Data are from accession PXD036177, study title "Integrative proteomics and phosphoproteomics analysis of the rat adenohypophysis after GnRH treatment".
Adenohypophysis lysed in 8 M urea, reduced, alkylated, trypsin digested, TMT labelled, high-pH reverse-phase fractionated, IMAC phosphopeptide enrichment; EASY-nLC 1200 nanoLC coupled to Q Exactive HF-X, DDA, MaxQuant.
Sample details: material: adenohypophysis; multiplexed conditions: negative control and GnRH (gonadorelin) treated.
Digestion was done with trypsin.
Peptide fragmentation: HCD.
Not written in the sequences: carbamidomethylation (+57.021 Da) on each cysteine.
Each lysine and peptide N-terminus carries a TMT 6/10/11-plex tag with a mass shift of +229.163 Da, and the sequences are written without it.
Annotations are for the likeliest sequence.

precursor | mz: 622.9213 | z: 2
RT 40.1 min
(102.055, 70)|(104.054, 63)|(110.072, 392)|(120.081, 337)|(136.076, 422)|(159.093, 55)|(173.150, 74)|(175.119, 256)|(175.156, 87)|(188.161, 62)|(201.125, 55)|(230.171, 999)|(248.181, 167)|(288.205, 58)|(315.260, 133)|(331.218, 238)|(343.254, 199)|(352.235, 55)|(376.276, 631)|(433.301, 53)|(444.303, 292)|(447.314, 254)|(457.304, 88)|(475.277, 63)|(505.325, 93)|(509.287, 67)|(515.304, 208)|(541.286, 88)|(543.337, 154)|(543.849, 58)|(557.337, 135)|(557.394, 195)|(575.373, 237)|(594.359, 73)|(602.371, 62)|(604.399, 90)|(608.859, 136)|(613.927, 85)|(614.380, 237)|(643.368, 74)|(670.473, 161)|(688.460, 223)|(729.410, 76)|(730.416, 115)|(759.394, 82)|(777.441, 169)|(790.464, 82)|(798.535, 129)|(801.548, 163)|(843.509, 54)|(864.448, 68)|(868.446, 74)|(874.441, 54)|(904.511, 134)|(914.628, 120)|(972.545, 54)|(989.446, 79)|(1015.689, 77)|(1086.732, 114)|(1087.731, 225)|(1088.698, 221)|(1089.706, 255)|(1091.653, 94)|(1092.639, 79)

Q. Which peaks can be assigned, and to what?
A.
  376.276 y1
  447.314 y2
  575.373 y3
  688.460 y4
  801.548 y5
  914.628 y6
  331.218 b1
  444.303 b2
  557.394 b3
  670.473 b4
  798.535 b5
  613.927 p-H2O^2+
  230.171 intact tag

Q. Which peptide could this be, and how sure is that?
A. TLLLQAK
Match confidence: high

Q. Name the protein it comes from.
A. Tetratricopeptide repeat protein 39C (Ttc39c, Q0VGK2), residues 487 to 493.

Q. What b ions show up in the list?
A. b1, b2, b3, b4 and b5.

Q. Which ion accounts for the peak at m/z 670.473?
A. The ion b4 gives the peak at m/z 670.473; it corresponds to the first 4 residues (TLLL), charge 1+.

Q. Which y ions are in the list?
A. y1, y2, y3, y4, y5 and y6.